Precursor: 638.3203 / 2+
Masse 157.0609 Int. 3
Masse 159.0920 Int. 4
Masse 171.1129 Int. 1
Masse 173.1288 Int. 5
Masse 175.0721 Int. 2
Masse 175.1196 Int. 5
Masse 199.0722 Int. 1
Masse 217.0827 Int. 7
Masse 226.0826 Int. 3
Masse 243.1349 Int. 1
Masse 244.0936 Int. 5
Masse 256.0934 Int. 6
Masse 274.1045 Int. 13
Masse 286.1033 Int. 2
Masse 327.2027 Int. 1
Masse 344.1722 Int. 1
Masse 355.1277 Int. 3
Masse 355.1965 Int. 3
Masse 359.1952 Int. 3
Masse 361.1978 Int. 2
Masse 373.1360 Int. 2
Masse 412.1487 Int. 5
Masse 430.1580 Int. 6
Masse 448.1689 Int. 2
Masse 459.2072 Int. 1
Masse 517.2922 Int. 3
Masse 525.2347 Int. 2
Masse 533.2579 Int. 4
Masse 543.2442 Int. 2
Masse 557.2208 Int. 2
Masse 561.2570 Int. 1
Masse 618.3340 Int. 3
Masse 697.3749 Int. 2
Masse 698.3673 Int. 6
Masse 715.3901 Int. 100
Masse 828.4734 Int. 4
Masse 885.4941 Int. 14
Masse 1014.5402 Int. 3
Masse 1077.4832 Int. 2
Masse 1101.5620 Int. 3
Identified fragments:
  157.0609 b2-H2O
  159.0920 Imm-W
  171.1129 int GI
  175.0721 b2
  175.1196 y1
  199.0722 int SE-H2O
  217.0827 int SE
  244.0936 b3-H2O
  256.0934 int SEG-H2O
  274.1045 int SEG
  344.1722 y2-NH3
  355.1965 int PTGV
  361.1978 y2
  373.1360 b4-H2O
  430.1580 b5-H2O
  448.1689 b5
  517.2922 y4
  533.2579 a6
  543.2442 b6-H2O
  561.2570 b6
  618.3340 y5
  697.3749 y6-H2O
  698.3673 y6-NH3
  715.3901 y6
  828.4734 y7
  885.4941 y8
  1014.5402 y9
  1101.5620 y10
Assignment: SSSEGIPTGVWR
Match confidence: secure, 99%
Modifications: none
Theoretical neutral mass: 1274.6255 Da
Mass error: +0.4 ppm
Backbone bonds with an ion: 9 of 11
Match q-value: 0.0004
Neutral mass: 1274.626 Da

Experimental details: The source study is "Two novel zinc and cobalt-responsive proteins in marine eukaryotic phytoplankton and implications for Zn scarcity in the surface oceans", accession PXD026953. Recorded for this sample: organism: Thalassiosira pseudonana; strain: CCMP1335; material: whole cells; treatment: cobalt added (no zinc); time: log phase; medium: EDTA-buffered trace metal seawater medium. Proteolysis was carried out with trypsin. Data were collected on Q Exactive.